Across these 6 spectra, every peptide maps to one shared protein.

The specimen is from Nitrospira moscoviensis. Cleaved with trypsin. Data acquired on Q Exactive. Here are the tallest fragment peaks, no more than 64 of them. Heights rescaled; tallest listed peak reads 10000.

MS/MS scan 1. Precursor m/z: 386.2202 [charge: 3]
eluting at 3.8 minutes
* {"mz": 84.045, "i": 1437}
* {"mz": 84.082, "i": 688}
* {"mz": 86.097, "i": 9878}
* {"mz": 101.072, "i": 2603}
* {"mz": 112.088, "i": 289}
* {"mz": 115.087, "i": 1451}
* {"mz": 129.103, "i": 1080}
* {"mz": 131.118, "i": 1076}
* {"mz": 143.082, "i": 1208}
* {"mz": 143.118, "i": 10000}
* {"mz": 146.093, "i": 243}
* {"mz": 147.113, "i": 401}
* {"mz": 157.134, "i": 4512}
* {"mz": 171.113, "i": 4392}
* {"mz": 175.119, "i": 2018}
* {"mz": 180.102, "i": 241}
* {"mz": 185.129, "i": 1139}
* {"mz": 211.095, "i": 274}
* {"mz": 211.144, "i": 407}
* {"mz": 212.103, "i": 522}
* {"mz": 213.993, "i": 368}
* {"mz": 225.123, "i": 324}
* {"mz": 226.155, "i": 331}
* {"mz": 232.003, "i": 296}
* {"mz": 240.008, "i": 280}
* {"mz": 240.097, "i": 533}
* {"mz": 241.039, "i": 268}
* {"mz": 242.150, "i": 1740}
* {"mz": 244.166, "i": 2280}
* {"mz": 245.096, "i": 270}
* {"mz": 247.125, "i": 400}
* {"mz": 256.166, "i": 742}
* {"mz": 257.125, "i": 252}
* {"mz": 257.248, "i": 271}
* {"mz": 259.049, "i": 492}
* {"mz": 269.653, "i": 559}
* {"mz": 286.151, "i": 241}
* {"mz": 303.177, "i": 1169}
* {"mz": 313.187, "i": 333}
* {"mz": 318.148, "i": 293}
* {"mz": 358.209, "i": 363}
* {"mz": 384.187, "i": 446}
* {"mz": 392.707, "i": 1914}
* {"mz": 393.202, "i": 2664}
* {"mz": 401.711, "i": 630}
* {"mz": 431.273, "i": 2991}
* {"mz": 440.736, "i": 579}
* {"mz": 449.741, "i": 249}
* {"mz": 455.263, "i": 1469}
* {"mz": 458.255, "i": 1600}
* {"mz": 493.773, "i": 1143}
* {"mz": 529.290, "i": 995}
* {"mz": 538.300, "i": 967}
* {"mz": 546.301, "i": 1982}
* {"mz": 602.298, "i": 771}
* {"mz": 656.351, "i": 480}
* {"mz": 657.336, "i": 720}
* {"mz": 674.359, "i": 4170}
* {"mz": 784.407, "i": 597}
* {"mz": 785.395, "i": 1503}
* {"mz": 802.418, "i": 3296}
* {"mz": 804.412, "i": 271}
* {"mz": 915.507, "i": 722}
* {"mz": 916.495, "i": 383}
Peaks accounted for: 175.119 -> y1 +R, 303.177 -> y2 +Q, 431.273 -> y3 +K, 546.301 -> y4 +D, 674.359 -> y5 +Q, 802.418 -> y6 +Q, 401.711 -> y6 2+, 915.507 -> y7 +L, 458.255 -> y7 2+, 493.773 -> y8 2+ +A, 529.290 -> y9 2+ +A, 171.113 -> b2 +VA, 242.150 -> b3 +A, 286.151 -> y2-NH3, 656.351 -> y5-H2O, 657.336 -> y5-NH3, 784.407 -> y6-H2O, 785.395 -> y6-NH3, 392.707 -> y6-H2O 2+, 393.202 -> y6-NH3 2+, 449.741 -> y7-NH3 2+, 143.118 -> a2, 115.087 -> int AA-CO, 143.082 -> int AA, 157.134 -> int AL-CO, 185.129 -> int AL, 256.166 -> int AAL, 257.125 -> int QQ, 313.187 -> int ALQ, 84.045 -> imm Q-NH3, 84.082 -> imm K-NH3, 86.097 -> imm L/I, 101.072 -> imm Q, 112.088 -> imm R-NH3
Putative peptide: VAALQQDKQR (99%)
Probably co-isolated: GLM[Oxidation]PNPK [z=2] - 147.113 -> y1, 244.166 -> y2, 318.148 -> b3, 358.209 -> y3, 455.263 -> y4, 602.298 -> y5

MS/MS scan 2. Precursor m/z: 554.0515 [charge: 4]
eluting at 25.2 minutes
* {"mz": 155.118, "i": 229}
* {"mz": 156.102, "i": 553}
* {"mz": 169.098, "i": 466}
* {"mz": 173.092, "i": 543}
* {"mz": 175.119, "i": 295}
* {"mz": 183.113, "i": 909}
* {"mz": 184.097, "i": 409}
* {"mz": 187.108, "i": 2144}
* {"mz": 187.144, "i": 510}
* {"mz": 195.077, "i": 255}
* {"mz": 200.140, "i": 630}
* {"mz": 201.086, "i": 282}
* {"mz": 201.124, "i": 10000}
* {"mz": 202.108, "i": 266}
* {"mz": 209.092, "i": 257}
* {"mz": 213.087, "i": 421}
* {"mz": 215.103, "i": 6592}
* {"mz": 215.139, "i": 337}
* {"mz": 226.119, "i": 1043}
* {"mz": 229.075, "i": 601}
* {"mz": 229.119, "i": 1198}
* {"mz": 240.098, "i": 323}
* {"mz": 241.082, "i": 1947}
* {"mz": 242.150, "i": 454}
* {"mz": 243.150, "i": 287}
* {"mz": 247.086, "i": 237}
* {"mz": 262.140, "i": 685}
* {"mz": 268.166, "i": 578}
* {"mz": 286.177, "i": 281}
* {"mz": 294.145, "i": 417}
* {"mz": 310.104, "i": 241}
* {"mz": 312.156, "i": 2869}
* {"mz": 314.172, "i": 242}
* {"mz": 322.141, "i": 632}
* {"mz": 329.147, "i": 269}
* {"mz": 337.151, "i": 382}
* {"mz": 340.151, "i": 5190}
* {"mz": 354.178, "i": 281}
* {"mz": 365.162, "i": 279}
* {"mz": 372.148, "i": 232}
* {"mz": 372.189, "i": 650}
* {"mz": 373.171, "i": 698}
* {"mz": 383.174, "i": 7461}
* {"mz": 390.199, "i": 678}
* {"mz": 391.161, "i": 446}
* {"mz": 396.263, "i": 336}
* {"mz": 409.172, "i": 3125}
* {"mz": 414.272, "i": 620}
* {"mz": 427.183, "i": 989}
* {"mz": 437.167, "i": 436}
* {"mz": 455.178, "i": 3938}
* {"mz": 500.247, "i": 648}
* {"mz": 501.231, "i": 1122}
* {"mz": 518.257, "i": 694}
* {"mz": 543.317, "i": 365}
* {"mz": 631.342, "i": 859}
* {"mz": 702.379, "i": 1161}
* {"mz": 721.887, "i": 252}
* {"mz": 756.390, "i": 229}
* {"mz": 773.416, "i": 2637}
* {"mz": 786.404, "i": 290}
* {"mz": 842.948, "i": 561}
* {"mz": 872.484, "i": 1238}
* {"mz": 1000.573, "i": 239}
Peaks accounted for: 262.140 -> y2 +DK, 390.199 -> y3 +Q, 518.257 -> y4 +Q, 631.342 -> y5 +L, 702.379 -> y6 +A, 773.416 -> y7 +A, 872.484 -> y8 +V, 1000.573 -> y9 +K, 721.887 -> y13 2+, 786.404 -> y14 2+ +E, 842.948 -> y15 2+ +L, 229.119 -> b2 +DL, 372.189 -> y3-H2O, 373.171 -> y3-NH3, 500.247 -> y4-H2O, 501.231 -> y4-NH3, 756.390 -> y7-NH3, 312.156 -> b3-H2O, 201.124 -> a2, 242.150 -> int VAA, 268.166 -> int LTA-H2O, 286.177 -> int LTA, 314.172 -> int LEA, 329.147 -> int AEQ, 414.272 -> int LTAK
Putative peptide: DLTAKLEAEQNKVAALQQDK (99%)

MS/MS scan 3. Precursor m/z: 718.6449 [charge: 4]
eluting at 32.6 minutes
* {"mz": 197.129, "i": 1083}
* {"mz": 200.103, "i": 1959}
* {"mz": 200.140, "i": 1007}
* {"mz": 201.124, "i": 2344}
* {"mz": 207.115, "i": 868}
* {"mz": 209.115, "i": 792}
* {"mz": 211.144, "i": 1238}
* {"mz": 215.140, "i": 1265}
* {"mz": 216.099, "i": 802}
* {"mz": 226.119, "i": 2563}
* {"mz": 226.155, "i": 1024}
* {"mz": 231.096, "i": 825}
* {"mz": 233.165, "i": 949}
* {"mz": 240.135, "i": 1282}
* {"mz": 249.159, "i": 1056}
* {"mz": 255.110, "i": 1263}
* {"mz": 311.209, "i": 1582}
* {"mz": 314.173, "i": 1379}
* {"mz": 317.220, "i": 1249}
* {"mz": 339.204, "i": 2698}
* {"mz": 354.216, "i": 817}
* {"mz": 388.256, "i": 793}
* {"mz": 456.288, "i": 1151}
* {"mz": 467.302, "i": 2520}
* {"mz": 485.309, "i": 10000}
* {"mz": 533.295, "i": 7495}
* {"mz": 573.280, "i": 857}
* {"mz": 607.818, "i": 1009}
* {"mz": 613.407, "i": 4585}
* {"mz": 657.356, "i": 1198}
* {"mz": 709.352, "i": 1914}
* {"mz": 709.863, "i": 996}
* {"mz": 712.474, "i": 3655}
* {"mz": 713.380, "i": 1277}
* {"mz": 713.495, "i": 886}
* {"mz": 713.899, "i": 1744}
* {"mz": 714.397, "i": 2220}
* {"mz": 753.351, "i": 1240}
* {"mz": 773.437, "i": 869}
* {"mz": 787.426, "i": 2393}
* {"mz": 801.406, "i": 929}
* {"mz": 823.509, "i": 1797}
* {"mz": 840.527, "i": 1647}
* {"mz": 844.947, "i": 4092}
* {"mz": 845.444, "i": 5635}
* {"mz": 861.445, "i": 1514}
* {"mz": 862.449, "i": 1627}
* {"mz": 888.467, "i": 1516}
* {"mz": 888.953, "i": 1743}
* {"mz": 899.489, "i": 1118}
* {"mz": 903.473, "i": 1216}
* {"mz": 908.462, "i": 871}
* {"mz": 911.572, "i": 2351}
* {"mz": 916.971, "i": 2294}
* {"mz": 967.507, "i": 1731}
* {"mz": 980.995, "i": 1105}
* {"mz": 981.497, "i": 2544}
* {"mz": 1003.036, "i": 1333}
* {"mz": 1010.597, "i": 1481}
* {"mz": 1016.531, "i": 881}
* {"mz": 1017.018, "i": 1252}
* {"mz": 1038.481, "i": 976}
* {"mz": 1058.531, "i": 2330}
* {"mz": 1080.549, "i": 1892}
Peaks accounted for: 317.220 -> y3 +GLK, 388.256 -> y4 +A, 485.309 -> y5 +P, 613.407 -> y6 +K, 712.474 -> y7 +V, 840.527 -> y8 +Q, 911.572 -> y9 +A, 456.288 -> y9 2+, 1058.531 -> b9, 607.818 -> b10 2+ +R, 657.356 -> b11 2+ +V, 713.899 -> b12 2+ +L, 787.426 -> b13 2+ +F, 844.947 -> b14 2+ +D, 888.467 -> b15 2+ +S, 916.971 -> b16 2+ +G, 980.995 -> b17 2+ +Q, 1016.531 -> b18 2+ +A, 1080.549 -> b19 2+ +Q, 823.509 -> y8-NH3, 255.110 -> b2-NH3, 908.462 -> b16-NH3 2+, 714.397 -> precursor-NH3 4+, 197.129 -> int LT-H2O, 200.103 -> int QA, 215.140 -> int LT, 226.119 -> int PAG, 226.155 -> int KP, 339.204 -> int PAGL, 354.216 -> int KPAG, 845.444 -> b14 2+ M+1, 981.497 -> b17 2+ M+1
Putative peptide: DRLTINMVDRVLFDSGQAQVKPAGLK (99%)

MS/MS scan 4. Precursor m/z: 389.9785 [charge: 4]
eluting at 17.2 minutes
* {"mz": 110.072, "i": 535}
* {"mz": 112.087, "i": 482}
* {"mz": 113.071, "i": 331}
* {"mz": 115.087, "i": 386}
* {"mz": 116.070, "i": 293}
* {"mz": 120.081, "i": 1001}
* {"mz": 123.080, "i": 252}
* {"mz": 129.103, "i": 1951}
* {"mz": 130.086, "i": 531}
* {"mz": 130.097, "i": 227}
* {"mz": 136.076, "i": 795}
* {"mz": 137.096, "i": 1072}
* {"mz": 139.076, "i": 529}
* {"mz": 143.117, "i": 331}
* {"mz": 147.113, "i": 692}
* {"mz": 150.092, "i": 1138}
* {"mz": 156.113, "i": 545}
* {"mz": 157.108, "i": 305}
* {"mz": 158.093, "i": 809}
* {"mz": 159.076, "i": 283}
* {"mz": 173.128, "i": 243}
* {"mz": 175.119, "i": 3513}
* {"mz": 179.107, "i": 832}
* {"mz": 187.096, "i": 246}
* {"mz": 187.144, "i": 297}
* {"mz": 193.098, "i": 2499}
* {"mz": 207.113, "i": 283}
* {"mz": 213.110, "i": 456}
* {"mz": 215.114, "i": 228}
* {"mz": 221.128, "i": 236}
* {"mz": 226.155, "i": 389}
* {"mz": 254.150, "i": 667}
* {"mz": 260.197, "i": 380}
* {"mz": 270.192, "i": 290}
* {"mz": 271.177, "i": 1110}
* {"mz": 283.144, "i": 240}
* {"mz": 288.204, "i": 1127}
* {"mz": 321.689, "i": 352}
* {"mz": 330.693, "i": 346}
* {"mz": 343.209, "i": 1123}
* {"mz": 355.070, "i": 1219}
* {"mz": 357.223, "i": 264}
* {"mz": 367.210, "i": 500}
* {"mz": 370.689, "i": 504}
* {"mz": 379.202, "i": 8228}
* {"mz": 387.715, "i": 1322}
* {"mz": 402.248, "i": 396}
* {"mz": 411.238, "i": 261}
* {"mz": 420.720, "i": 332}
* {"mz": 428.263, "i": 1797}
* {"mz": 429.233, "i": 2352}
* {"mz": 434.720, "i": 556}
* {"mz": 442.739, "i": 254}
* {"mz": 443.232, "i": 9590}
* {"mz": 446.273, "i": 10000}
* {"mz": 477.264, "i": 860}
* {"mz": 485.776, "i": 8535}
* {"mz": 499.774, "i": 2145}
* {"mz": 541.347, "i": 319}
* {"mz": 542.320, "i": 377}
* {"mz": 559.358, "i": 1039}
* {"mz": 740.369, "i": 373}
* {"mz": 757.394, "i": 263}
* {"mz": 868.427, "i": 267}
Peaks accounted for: 175.119 -> y1 +R, 288.204 -> y2 +L, 446.273 -> y4 +GT, 559.358 -> y5 +I, 270.192 -> b2 +RL, 357.223 -> b3 +S, 321.689 -> b5 2+ +ER, 757.394 -> b6 +D, 379.202 -> b6 2+, 443.232 -> b7 2+ +Q, 499.774 -> b8 2+ +L, 157.108 -> y1-H2O, 158.093 -> y1-NH3, 271.177 -> y2-NH3, 428.263 -> y4-H2O, 541.347 -> y5-H2O, 740.369 -> b6-NH3, 370.689 -> b6-NH3 2+, 868.427 -> b7-NH3, 434.720 -> b7-NH3 2+, 159.076 -> int GT, 112.087 -> imm R-NH3
Putative peptide: RLSERDQLIGTLR (99%)

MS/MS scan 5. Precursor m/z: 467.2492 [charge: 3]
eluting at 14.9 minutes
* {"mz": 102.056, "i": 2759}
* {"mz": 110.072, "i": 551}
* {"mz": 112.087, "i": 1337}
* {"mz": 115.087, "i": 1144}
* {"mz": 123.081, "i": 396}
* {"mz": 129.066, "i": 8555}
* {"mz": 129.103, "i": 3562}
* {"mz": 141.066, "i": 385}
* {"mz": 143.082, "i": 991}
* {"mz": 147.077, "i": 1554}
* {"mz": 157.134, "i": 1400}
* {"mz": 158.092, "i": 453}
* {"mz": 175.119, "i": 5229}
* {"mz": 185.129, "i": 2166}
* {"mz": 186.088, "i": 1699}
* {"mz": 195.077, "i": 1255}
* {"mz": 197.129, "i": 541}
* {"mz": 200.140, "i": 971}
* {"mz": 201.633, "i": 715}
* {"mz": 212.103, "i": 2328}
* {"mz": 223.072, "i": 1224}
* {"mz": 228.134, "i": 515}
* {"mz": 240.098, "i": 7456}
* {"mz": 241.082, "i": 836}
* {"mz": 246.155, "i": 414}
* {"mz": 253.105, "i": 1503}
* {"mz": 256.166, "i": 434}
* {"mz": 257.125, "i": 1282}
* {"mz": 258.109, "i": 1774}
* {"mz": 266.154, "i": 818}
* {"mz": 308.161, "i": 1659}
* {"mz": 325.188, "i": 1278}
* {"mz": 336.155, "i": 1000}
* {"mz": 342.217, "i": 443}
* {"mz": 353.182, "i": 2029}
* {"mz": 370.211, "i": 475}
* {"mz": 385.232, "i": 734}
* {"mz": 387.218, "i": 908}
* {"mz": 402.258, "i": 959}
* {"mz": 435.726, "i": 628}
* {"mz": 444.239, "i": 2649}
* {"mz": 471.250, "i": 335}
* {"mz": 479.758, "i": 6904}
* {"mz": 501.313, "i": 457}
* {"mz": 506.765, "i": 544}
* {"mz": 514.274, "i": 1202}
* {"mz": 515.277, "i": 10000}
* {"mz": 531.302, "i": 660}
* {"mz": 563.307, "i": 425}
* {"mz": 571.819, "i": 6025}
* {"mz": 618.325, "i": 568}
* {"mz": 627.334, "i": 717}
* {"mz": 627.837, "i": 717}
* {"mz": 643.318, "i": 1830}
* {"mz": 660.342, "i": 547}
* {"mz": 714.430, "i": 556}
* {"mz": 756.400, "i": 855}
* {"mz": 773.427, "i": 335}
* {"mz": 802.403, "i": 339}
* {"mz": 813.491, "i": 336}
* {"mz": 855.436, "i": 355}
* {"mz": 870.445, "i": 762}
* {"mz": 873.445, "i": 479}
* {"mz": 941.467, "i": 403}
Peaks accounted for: 175.119 -> y1 +R, 402.258 -> y3 +AR, 201.633 -> y3 2+, 531.302 -> y4 +E, 266.154 -> y4 2+, 660.342 -> y5 +E, 773.427 -> y6 +L, 387.218 -> y6 2+, 444.239 -> y7 2+ +N, 479.758 -> y8 2+ +A, 515.277 -> y9 2+ +A, 571.819 -> y10 2+ +L, 258.109 -> b2 +EQ, 158.092 -> y1-NH3, 385.232 -> y3-NH3, 514.274 -> y4-NH3, 643.318 -> y5-NH3, 756.400 -> y6-NH3, 870.445 -> y7-NH3, 435.726 -> y7-NH3 2+, 471.250 -> y8-NH3 2+, 506.765 -> y9-NH3 2+, 563.307 -> y10-NH3 2+, 627.334 -> y11-NH3 2+, 240.098 -> b2-H2O, 241.082 -> b2-NH3, 353.182 -> b3-H2O, 102.056 -> a1, 115.087 -> int AA-CO, 143.082 -> int AA, 157.134 -> int LA-CO, 185.129 -> int LA, 186.088 -> int AN, 200.140 -> int NL-CO, 228.134 -> int NL, 256.166 -> int LAA, 257.125 -> int AAN, 370.211 -> int LAAN, 112.087 -> imm R-NH3, 627.837 -> y11-NH3 2+ M+1
Putative peptide: EQLAANLEEARR (99%)

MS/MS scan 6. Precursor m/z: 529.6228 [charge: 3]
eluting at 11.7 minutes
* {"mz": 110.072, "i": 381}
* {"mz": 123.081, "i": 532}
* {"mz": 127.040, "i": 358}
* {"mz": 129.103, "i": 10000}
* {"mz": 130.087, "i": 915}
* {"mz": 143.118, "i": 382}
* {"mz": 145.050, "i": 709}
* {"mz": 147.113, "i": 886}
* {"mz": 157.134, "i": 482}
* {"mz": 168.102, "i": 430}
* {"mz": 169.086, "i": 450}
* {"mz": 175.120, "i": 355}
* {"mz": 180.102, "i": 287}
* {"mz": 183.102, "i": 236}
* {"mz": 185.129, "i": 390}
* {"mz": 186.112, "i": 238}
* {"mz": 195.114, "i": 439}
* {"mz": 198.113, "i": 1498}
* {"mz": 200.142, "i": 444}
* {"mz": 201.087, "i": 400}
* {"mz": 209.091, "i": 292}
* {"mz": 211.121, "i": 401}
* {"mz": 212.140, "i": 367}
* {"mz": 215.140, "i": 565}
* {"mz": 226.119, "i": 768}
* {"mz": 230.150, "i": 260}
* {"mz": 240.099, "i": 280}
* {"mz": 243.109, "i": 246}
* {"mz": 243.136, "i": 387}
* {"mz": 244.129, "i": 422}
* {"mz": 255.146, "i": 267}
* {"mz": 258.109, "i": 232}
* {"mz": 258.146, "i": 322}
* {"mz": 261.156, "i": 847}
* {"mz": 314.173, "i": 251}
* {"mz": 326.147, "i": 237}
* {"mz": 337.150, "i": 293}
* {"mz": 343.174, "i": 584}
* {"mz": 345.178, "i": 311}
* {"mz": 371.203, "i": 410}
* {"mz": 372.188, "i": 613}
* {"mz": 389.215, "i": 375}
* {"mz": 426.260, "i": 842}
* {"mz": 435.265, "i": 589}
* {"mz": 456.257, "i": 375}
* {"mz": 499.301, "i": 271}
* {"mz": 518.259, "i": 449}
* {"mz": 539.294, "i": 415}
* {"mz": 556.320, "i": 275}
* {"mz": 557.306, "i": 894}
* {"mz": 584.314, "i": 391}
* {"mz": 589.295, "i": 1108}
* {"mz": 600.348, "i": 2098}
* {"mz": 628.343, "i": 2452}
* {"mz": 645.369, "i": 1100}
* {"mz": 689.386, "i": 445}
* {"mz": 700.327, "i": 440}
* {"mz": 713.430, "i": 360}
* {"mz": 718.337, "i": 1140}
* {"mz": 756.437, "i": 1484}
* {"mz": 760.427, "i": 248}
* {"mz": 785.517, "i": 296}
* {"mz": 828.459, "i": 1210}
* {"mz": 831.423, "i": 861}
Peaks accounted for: 147.113 -> y1 +K, 261.156 -> y2 +N, 389.215 -> y3 +Q, 195.114 -> y3 2+, 518.259 -> y4 +E, 589.295 -> y5 +A, 718.337 -> y6 +E, 831.423 -> y7 +L, 343.174 -> b3 +ARD, 456.257 -> b4 +L, 557.306 -> b5 +T, 628.343 -> b6 +A, 756.437 -> b7 +K, 435.265 -> b8 2+ +L, 129.103 -> y1-H2O, 130.087 -> y1-NH3, 244.129 -> y2-NH3, 371.203 -> y3-H2O, 372.188 -> y3-NH3, 700.327 -> y6-H2O, 211.121 -> b2-NH3, 326.147 -> b3-NH3, 539.294 -> b5-H2O, 426.260 -> b8-H2O 2+, 600.348 -> a6, 314.173 -> int LEA
Putative peptide: ARDLTAKLEAEQNK (99%)

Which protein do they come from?
OmpA-like domain-containing protein (NITMOv2_2507, A0A0K2GD97).

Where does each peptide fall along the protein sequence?
ARDLTAKLEAEQNK (180-193), DLTAKLEAEQNKVAALQQDK (182-201), VAALQQDKQR (194-203), RLSERDQLIGTLR (238-250), EQLAANLEEARR (316-327), DRLTINMVDRVLFDSGQAQVKPAGLK (380-405).

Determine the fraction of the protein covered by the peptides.
15%, that is 75 of 513 residues.